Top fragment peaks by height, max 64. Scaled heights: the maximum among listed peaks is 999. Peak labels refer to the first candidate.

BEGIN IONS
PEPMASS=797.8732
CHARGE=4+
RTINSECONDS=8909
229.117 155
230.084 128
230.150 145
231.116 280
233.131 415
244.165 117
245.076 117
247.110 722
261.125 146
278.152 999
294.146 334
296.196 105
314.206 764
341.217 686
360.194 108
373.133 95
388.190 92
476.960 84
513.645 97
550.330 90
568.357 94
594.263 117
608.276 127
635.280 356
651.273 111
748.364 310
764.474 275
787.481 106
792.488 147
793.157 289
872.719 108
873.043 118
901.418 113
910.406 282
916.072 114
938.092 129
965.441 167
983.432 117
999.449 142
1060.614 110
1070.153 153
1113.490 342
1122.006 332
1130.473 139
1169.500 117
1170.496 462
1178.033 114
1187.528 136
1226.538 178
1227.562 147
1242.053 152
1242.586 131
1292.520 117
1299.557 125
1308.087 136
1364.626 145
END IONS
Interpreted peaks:
- 278.152: y2 +MK
- 261.125: y4++ +QD
- 635.280: y5 +N
- 748.364: y6 +I
- 999.449: y8 +NH
- 1187.528: y10 +GM
- 594.263: y10++
- 1122.006: y19++
- 1308.087: y22++ +DEQ
- 1364.626: y23++ +L
- 314.206: b3 +TLV
- 1113.490: y9-NH3
- 1169.500: y10-H2O
- 1170.496: y10-NH3
- 1299.557: y11-NH3
- 1242.053: y21-NH3++
- 296.196: b3-H2O
- 1242.586: b11-H2O
- 229.117: int(LD)
- 245.076: int(DE)
- 247.110: int(VM[Oxidation])
- 360.194: int(LVM[Oxidation])
- 373.133: int(DEQ)
Sequences that fit:
#1 TLVM[Oxidation]LDEQGEQLDRVEEGMNHINQDMK: 90%
Modified residues: oxidation on M4; Elemental formula: C130H214N38O49S3; Share of listed intensity explained: 52%; Cleavages seen: 10 of 26; Neutral mass: 3187.464 Da

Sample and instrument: Species in the dataset: Macaca mulatta and Rattus norvegicus. Experimental condition: material: dorsolateral prefrontal cortex; time: 15.5 years of age; age group: young; extract: heat-stable fraction, total lysate (unenriched). The protease here was trypsin. The experiment used Q Exactive as its mass spectrometer.